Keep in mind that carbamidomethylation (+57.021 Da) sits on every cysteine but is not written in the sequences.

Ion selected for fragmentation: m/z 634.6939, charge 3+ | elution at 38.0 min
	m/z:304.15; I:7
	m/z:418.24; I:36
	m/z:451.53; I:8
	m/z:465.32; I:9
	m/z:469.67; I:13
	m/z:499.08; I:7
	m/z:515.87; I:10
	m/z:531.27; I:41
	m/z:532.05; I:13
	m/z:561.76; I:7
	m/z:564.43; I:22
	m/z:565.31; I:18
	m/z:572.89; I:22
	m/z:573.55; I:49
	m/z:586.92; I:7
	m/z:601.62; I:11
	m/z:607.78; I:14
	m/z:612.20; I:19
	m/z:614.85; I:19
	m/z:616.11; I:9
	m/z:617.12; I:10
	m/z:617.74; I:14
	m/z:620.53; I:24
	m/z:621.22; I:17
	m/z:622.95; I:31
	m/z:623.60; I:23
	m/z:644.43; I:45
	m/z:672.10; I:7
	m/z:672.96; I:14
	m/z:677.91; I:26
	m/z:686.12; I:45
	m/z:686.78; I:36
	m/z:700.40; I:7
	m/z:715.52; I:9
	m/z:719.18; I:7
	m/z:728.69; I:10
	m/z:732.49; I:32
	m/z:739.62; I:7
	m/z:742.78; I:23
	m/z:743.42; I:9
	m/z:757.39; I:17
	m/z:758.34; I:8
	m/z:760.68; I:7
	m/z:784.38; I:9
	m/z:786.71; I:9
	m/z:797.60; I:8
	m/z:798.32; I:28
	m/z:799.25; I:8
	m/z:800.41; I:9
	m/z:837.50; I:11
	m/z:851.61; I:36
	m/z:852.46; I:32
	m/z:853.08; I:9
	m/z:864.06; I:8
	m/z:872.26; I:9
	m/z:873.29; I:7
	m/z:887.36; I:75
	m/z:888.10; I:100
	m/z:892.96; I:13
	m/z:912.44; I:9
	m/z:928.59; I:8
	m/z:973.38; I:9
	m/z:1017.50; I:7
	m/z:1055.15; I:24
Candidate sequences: {"KAMLRDLTTDLLINER": "99%"}
PTMs: none
Formula: C81H144N24O26S
Calculated mass: 1901.0404 Da
Share of listed intensity explained: 35%
Cleavages seen: 10 of 15
From protein: Large ribosomal subunit protein bL17 (rplQ, A0A2T5IP66)
Species: Trichococcus patagoniensis
Precursor neutral mass: 1901.060 Da
Residues whose order the peaks leave open: A2-M3, L4-D6, L7-T8, E15-R16
What each peak is:
mz,ion
304.15,y2
418.24,y3
531.27,y4
644.43,y5
757.39,y6
973.38,y8
786.71,y13++
887.36,y15++
715.52,b6
465.32,b8++
515.87,b9++
573.55,b10++
686.12,b12++
743.42,b13++
739.62,y6-H2O
564.43,b10-H2O++
800.41,b14++ or a7
758.34,y6 13C

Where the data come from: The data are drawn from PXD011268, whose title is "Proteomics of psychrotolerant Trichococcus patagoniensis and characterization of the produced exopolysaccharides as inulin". The sample was prepared from Trichococcus patagoniensis. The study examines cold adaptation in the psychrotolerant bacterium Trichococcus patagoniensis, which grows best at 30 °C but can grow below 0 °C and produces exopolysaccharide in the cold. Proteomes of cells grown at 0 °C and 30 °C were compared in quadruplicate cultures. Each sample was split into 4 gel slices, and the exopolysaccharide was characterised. The sample: strain: DSM 18806T; material: cells; treatment: growth at 0 °C; extract: French press lysate, in-gel tryptic digest; fraction: gel slice d. The digest was prepared with trypsin. Instrument used: LTQ Orbitrap. Fragmentation used: CID. Fragment m/z values are accurate only to about 0.5.